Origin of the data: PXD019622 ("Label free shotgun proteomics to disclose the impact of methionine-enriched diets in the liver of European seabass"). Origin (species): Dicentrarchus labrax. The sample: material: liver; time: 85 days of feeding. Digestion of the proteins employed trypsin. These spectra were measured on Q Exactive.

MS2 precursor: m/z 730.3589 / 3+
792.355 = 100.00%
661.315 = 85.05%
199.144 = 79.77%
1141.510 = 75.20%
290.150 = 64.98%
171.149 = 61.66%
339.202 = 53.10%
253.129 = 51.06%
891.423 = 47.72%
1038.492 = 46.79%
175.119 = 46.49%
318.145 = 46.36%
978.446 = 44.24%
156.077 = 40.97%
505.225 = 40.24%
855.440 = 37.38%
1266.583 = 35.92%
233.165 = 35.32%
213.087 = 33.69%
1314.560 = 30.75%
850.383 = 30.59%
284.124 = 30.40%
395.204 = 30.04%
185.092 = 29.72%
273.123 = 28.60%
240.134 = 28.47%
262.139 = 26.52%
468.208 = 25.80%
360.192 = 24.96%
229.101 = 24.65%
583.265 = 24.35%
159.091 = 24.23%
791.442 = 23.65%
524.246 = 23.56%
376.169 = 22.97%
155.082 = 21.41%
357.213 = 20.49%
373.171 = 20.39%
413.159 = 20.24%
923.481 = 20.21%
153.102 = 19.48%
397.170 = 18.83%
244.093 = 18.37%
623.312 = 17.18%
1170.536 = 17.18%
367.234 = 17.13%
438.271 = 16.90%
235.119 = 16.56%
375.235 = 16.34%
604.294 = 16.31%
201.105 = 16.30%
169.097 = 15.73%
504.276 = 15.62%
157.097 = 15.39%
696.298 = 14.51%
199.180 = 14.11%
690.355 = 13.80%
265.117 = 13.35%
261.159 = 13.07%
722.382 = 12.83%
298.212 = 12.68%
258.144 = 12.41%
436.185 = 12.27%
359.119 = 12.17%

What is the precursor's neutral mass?
The expression (m/z − 1.00728) × 3 evaluates to 2188.055 Da.

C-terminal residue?
Lysine (K).

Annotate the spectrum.
a2 = 171.149 | b2 = 199.144 | int VSA-H2O = 240.134 | int VSA = 258.144 | y2 = 262.139 | int PDA = 284.124 | b3 = 298.212 | int VVSA = 357.213 | int NED = 359.119 | b4-H2O = 367.234 | y3-H2O = 373.171 | int PMF = 376.169 | int PSPD = 397.170 | b5-H2O = 438.271 | int PSPDA = 468.208 | y4 = 505.225 | y5 = 604.294 | y6 = 661.315 | y7 = 792.355 | y8 = 891.423 | b10 = 923.481 | y9 = 1038.492 | y11 = 1266.583

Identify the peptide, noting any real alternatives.
  VVVSAPSPDAPMFVMGVNEDK - high, 99%

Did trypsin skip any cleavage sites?
Missed sites: 0.